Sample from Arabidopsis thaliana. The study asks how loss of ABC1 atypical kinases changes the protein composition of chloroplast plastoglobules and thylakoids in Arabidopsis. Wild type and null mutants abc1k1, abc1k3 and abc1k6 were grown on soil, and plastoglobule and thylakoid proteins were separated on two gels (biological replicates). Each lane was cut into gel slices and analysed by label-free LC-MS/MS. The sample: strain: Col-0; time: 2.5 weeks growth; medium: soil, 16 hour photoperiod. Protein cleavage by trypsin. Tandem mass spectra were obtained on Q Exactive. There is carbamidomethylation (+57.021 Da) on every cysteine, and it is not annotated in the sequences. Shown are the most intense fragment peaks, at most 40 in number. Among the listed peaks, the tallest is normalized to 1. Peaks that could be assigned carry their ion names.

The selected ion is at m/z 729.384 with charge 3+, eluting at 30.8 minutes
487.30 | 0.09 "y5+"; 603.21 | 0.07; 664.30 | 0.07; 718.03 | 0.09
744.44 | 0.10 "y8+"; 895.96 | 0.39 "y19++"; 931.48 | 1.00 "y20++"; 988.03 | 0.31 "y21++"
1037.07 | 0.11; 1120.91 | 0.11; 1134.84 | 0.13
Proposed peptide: NPIAFDRVPGGSSSGSAVAVAAR - 60%
Precursor neutral mass: 2185.130 Da